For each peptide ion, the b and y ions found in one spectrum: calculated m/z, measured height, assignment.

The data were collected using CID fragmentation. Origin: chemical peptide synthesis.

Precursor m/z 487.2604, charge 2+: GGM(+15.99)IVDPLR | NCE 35
[500.28,100] = y4, [599.35,98] = y5, [474.24,75] = b5,
[430.24,59] = y7²⁺, [712.44,51] = y6, [385.26,46] = y3,
[262.09,37] = b3, [375.17,37] = b4, [589.27,21] = b6,
[458.75,10] = y8²⁺, [175.12,7] = y1, [799.40,6] = b8,
[356.72,5] = y6²⁺, [288.20,3] = y2, [686.32,2] = b7,
[859.47,2] = y7, [300.18,1] = y5²⁺

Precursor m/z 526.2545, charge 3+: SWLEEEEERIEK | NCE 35
[652.32,100] = y10²⁺, [595.78,19] = y9²⁺, [274.12,16] = b2,
[387.20,2] = b3, [745.36,2] = y11²⁺

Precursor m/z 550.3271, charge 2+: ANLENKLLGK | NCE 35
[896.52,100] = b8, [204.13,62] = y2, [317.22,54] = y3,
[430.30,47] = y4, [783.44,39] = b7, [514.81,37] = y9²⁺,
[672.44,27] = y6, [670.35,25] = b6, [953.54,21] = b9,
[186.09,12] = b2, [542.26,12] = b5, [392.22,9] = b7²⁺,
[428.21,8] = b4, [448.76,4] = b8²⁺, [457.79,3] = y8²⁺,
[299.17,2] = b3, [401.25,2] = y7²⁺, [801.48,2] = y7,
[477.27,1] = b9²⁺, [914.57,1] = y8

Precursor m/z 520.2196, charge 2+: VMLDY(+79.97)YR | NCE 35
[809.32,100] = y5, [696.24,28] = y4, [231.12,24] = b2,
[405.17,14] = y5²⁺, [470.69,9] = y6²⁺, [581.21,8] = y3,
[344.20,5] = b3, [459.23,4] = b4, [338.18,3] = y2,
[940.36,3] = y6, [175.12,2] = y1, [702.26,2] = b5

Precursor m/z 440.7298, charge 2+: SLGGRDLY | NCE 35
[680.34,100] = y6, [201.12,27] = b2, [699.38,19] = b7,
[182.08,13] = y1, [340.67,5] = y6²⁺, [350.19,3] = b7²⁺,
[397.21,3] = y7²⁺, [623.31,3] = y5, [258.14,2] = b3,
[586.29,1] = b6

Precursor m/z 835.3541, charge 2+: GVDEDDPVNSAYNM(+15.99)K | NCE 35
[1039.49,100] = y9, [729.32,40] = y6, [827.34,38] = b8,
[631.22,37] = b6, [571.25,34] = y4, [1154.51,31] = y10,
[408.19,27] = y3, [843.37,26] = y7, [642.29,23] = y5,
[757.31,23] = y13²⁺, [941.38,21] = b9, [1262.52,20] = b12,
[1099.45,17] = b11, [1269.54,16] = y11, [1028.42,13] = b10,
[942.43,11] = y8, [516.19,10] = b5, [699.80,8] = y12²⁺,
[1523.60,5] = b14, [294.15,4] = y2, [401.17,4] = b4,
[577.76,4] = y10²⁺, [1376.56,4] = b13, [272.12,3] = b3,
[728.27,3] = b7, [520.25,2] = y9²⁺, [1398.58,2] = y12,
[1513.61,2] = y13, [635.27,1] = y11²⁺

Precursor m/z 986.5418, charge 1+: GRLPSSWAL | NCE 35
[855.45,100] = b8, [660.34,67] = y6, [784.41,40] = b7,
[773.42,30] = y7, [511.30,27] = b5, [327.21,13] = b3,
[598.33,13] = b6, [476.25,7] = y4, [563.28,7] = y5,
[929.52,3] = y8

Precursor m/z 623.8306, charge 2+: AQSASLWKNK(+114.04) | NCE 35
[689.37,100] = y4, [503.29,76] = y3, [986.51,67] = b9,
[889.49,53] = y6, [1047.56,52] = y8, [261.16,46] = y1,
[744.37,38] = b7, [802.46,35] = y5, [558.29,31] = b6,
[375.20,24] = y2, [524.28,24] = y8²⁺, [960.53,19] = y7,
[872.46,17] = b8, [200.10,14] = b2, [445.20,13] = b5,
[588.31,10] = y9²⁺, [358.17,9] = b4, [287.14,8] = b3,
[493.76,5] = b9²⁺, [401.73,2] = y5²⁺, [436.73,2] = b8²⁺

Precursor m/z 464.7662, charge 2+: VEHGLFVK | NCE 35
[350.71,100] = y6²⁺, [700.41,30] = y6, [563.36,19] = y5,
[415.23,10] = y7²⁺, [366.18,9] = b3, [782.42,9] = b7,
[229.12,8] = b2, [147.11,4] = y1, [393.25,4] = y3,
[683.35,4] = b6, [829.46,3] = y7, [246.18,2] = y2,
[506.33,2] = y4, [536.28,2] = b5, [391.71,1] = b7²⁺,
[423.20,1] = b4

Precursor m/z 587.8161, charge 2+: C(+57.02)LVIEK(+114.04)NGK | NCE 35
[802.44,100] = y6, [373.19,77] = b3, [901.51,70] = y7,
[689.36,57] = y5, [274.12,35] = b2, [560.32,28] = y4,
[486.27,15] = b4, [318.18,8] = y3, [345.18,7] = y5²⁺,
[451.26,7] = y7²⁺, [615.32,7] = b5, [1028.52,7] = b8,
[507.80,6] = y8²⁺, [857.45,6] = b6, [401.72,5] = y6²⁺,
[514.76,5] = b8²⁺, [971.50,4] = b7, [204.13,1] = y2,
[1014.59,1] = y8